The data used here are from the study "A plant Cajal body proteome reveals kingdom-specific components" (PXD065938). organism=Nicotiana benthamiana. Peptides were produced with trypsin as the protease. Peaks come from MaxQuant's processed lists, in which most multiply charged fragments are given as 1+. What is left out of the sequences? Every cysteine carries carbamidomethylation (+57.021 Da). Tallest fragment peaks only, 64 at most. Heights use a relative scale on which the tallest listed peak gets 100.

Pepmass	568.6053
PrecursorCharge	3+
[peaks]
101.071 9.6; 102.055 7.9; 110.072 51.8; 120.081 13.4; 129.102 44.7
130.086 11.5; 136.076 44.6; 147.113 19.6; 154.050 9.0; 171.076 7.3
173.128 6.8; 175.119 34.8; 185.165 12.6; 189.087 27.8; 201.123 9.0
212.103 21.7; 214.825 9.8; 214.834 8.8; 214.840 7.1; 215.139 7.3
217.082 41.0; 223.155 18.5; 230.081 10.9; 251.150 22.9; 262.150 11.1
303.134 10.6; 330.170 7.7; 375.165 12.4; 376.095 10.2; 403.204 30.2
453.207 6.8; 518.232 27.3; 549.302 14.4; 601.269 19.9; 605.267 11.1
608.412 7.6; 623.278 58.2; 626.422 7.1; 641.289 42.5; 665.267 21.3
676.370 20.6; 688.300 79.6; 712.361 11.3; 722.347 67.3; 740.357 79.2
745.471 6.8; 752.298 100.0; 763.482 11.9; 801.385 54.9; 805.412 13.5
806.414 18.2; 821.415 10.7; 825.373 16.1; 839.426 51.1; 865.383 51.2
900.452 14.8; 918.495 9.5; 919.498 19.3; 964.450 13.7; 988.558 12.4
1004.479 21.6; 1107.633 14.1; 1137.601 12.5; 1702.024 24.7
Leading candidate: HISDTSVVLSM(+15.99)DNNR
Estimated confidence: 99%
Modifications: oxidation on M11
Elemental formula: C68H114N22O27S
Calculated mass: 1702.7944 Da
Explained intensity: 64%
Bond coverage: 10 of 14
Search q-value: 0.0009
Cleavage: one end was not made by the enzyme
Residues whose order the peaks leave open: H1-I2, S3-D4, T5-S6
Explained peaks: 110.072: imm(H); 171.076: int(TS-H2O); 173.128: int(IS-CO); 175.119: y1; 189.087: int(TS); 201.123: int(IS); 217.082: int(DT); 223.155: a2; 251.150: b2; 403.204: y3; 453.207: b4; 518.232: y4; 601.269: y5-CH4SO; 623.278: b6-H2O; 641.289: b6; 665.267: y5; 688.300: y6-CH4SO; 712.361: a7; 722.347: b7-H2O; 740.357: b7; 752.298: y6; 801.385: y7-CH4SO; 821.415: b8-H2O; 839.426: b8; 865.383: y7; 900.452: y8-CH4SO; 964.450: y8